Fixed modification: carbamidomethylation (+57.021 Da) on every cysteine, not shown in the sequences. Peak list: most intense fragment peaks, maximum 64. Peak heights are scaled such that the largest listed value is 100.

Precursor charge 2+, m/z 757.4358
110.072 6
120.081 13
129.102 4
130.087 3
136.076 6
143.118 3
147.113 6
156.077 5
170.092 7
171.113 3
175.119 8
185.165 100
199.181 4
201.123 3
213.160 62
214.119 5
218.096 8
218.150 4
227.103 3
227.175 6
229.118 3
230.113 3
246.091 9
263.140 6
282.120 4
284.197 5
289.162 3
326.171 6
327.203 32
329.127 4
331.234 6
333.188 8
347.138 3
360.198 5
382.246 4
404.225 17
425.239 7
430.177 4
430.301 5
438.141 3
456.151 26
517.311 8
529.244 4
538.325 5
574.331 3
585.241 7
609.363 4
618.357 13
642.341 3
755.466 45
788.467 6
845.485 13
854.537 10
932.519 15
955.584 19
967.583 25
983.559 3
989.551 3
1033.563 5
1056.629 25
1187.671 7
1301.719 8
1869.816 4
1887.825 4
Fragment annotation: a_2 (185.165); b_2 (213.160); y_7 (755.466); b_3 (327.203); y_10 (1056.629); y_9 (955.584); y_8 (854.537); int(NM) (246.091); y_12 (1301.719); int(NM-CO) (218.096); int(VPEV) (425.239); y_11 (1187.671); int(VPE) (326.171); y_3 (331.234); y_1 (147.113); int(PEVVL) (538.325); int(VLA) (284.197); int(VN) (214.119); y_4 (430.301); y_1-H2O (129.102); y_2 (218.150); int(NMT-H2O) (329.127); int(PEVVLA) (609.363); int(NMT) (347.138); y_2-NH3 (201.123); int(EV) (229.118); y_1-NH3 (130.087); int(PE) (227.103)
Call: LVNMTTVPEVVLAK
Confidence: 99%
Competing matches: none in contention
Modified residues: none
Precursor mass error: -1.0 ppm
Explained intensity: 61%
Backbone bonds with an ion: 10 of 13
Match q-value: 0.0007
Precursor neutral mass: 1512.857 Da
Cleavage: one end was not made by the enzyme

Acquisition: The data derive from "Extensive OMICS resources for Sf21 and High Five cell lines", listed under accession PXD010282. Species in the dataset: Spodoptera frugiperda and Trichoplusia ni. Sample conditions: strain: Sf21; material: cells; extract: tryptic peptides, high pH reversed-phase prefractionated; method: MaxQuant Andromeda peak list, HCD FTMS. Protease for the digest: trypsin. Note that fragments of known charge are reported as if singly charged.